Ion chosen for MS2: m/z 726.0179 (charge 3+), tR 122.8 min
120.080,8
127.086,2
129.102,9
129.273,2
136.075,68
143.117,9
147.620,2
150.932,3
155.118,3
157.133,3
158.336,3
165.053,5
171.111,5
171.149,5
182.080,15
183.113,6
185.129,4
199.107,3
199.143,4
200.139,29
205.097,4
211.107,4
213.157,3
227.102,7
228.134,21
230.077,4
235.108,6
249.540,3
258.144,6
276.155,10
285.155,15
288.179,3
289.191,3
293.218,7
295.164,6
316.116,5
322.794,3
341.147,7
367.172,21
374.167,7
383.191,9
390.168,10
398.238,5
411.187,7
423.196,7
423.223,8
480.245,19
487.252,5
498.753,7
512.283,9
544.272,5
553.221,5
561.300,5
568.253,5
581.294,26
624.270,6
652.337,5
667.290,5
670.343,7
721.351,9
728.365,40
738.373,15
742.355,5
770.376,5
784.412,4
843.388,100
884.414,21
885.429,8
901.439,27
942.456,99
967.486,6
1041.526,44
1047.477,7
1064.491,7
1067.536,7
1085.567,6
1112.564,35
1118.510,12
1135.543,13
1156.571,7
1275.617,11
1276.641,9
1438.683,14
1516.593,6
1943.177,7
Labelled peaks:
* 120.080 = F immonium
* 129.102 = y1-H2O+
* 136.075 = Y immonium
* 143.117 = int(LG-CO)
* 171.111 = int(LG)
* 171.149 = int(VV-CO)
* 199.107 = int(PE-CO)
* 199.143 = int(VV)
* 200.139 = a2+
* 205.097 = int(GF)
* 211.107 = b2-NH3+
* 227.102 = int(PE)
* 228.134 = b2+
* 235.108 = int(YA)
* 258.144 = y2-H2O+
* 276.155 = y2+
* 285.155 = b3+
* 341.147 = int(NPE)
* 390.168 = int(PEY)
* 398.238 = b4+
* 423.223 = y3+
* 480.245 = y4+
* 512.283 = b5+
* 581.294 = y5+
* 624.270 = int(PEYYA)
* 721.351 = b7-NH3+
* 728.365 = y6+
* 738.373 = b7+
* 843.388 = y7+
* 884.414 = b8-NH3+
* 901.439 = b8+
* 942.456 = y8+
* 1041.526 = y9+
* 1047.477 = b9-NH3+
* 1064.491 = b9+
* 1112.564 = y10+
* 1118.510 = b10-NH3+
* 1135.543 = b10+
* 1275.617 = y11+
* 1438.683 = y12+
Possible identities:
1) NLGINPEYYAVVDFTGFEK: 0.90
Elemental formula: C102H146N22O31 | Share of listed intensity explained: 75% | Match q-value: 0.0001 | Protein: Regulatory protein MsrR (msrR, Q931S1) | Species: Staphylococcus aureus

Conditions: The sample was taken from Staphylococcus aureus. Enzyme used for proteolysis: trypsin. Instrument: Orbitrap Fusion Lumos.